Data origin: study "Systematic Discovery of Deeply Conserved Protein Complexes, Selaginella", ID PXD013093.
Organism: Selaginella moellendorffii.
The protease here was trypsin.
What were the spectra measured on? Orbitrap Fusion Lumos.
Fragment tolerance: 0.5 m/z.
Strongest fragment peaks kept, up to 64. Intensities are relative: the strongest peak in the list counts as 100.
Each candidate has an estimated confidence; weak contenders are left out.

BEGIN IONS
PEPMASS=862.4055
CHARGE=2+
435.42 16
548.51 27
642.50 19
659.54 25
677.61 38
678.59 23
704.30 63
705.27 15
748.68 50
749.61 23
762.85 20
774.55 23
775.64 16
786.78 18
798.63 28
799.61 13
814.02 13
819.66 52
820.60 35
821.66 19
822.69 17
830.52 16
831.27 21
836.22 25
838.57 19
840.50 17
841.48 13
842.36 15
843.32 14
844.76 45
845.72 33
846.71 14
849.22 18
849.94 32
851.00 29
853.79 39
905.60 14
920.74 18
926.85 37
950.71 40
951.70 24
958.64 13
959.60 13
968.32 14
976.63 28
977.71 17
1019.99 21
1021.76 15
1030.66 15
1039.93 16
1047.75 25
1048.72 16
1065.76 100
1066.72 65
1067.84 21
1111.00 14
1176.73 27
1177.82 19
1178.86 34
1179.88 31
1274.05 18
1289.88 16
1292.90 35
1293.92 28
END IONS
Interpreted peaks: 435.42 is y_3+ | 548.51 is y_4+ | 677.61 is y_5+ | 748.68 is y_6+ | 819.66 is y_7+ | 950.71 is y_8+ | 1065.76 is y_9+ | 1178.86 is y_10+ | 1292.90 is y_11+ | 659.54 is b_7+ | 774.55 is b_8+ | 905.60 is b_9+ | 976.63 is b_10+ | 1176.73 is b_12+ | 1289.88 is b_13+ | 642.50 is b_7-NH3+ | 958.64 is b_10-H2O+ | 959.60 is b_10-NH3+ | 1030.66 is b_11-NH3+ | 1047.75 is b_11+ or y_9-H2O+ | 853.79 is parent-H2O++ | 749.61 is y_6+ isotope | 820.60 is y_7+ isotope | 951.70 is y_8+ isotope | 977.71 is b_10+ isotope | 1066.72 is y_9+ isotope | 1177.82 is b_12+ isotope | 1179.88 is y_10+ isotope | 1293.92 is y_11+ isotope
Shortlist:
1) ASDSANLDMAAELLM[Oxidation]R (confidence 99%)
Chemical formula: C69H118N20O27S2 | Monoisotopic mass: 1722.7917 Da | Error: +2.8 ppm | Explained intensity: 54% | Bond coverage: 9 of 15 | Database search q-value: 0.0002 | Order taken from the database: A1-A5, L14-R16